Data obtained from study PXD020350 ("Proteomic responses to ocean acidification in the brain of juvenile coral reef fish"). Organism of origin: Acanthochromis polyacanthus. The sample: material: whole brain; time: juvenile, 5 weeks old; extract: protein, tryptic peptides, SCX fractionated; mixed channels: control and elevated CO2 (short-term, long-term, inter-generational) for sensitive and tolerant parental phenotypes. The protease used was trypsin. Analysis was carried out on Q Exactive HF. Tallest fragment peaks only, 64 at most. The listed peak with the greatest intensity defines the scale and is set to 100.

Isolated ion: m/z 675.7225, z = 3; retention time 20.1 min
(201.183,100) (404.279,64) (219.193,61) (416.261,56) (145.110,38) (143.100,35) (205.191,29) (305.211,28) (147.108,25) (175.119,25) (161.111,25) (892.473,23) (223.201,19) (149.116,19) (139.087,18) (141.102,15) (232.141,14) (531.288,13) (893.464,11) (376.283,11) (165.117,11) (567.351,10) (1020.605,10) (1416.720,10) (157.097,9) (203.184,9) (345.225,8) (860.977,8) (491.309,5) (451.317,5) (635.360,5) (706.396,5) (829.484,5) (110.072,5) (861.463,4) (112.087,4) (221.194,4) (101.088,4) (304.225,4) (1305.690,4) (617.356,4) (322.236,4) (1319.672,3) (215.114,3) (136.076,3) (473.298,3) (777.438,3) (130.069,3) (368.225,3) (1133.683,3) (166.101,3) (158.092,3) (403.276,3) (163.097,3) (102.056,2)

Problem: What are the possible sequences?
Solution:
- (itraq8)-VSGSAADIGK(itraq8)DALGR (99%)

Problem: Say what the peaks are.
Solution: immonium R-NH3 at 112.087; y1-NH3 at 158.092; y1 at 175.119; y2-NH3 at 215.114; y2 at 232.141; intact tag at 305.211; y3 at 345.225; a1 at 376.283; b1 at 404.279; y4 at 416.261; b2-H2O at 473.298; b2 at 491.309; y5 at 531.288; y8++ at 567.351; b4-H2O at 617.356; b4 at 635.360; b5 at 706.396; b6 at 777.438; b7 at 892.473; y7 at 1020.605; y8 at 1133.683

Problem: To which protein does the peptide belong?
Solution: Hemoglobin embryonic subunit alpha-like (A0A3Q1FFI1), residues 19 to 33.

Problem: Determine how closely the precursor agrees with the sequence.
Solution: Against the calculated m/z of 675.7231, the error is -0.9 ppm.